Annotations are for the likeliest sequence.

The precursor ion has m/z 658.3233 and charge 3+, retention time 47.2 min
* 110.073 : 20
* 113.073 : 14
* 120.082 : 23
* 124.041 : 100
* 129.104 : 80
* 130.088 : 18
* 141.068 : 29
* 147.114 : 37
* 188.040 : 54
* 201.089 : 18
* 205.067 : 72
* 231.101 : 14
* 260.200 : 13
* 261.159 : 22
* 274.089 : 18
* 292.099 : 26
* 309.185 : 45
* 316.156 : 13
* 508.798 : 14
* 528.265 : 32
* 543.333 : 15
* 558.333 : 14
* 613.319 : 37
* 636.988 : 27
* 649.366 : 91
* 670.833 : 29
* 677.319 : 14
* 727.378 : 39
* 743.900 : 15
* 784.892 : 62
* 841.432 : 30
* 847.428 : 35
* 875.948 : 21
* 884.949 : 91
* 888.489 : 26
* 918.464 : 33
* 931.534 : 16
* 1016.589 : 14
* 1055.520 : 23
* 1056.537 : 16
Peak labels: 147.114 (y1+ +K); 261.159 (y3+ +GG); 677.319 (y7+); 847.428 (y9+ +GI); 918.464 (y10+ +A); 1055.520 (y11+ +H); 528.265 (y11++); 613.319 (y13++ +GL); 670.833 (y14++ +D); 727.378 (y15++ +L); 784.892 (y16++ +D); 841.432 (y17++ +L); 884.949 (y18++ +S); 205.067 (b2+ +GM[+15.9949]); 292.099 (b3+ +S); 129.104 (y1-H2O+); 130.088 (y1-NH3+); 875.948 (y18-H2O++); 141.068 (b2-CH4SO+); 274.089 (b3-H2O+); 636.988 (prec-CH4SO+++); 201.089 (internal EA); 316.156 (internal SLD); 110.073 (imm H)
Rank 1: GM[+15.9949]SLDLDGLHAGIEASEGGK
Conf.: fair, 70%
Competing matches: GM[+15.9949]SLDIDGLHAGIEASEGGK (speculative, 25%)
Leucine and isoleucine cannot be told apart here.
Precursor neutral mass: 1971.948 Da

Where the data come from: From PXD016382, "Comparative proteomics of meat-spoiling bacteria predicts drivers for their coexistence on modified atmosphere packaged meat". The sample: material: bacterial cells; medium: meat simulation medium; time: exponential growth phase. The peptides come from proteins digested with trypsin. Spectra from Q Exactive HF-X, fragmentation method HCD.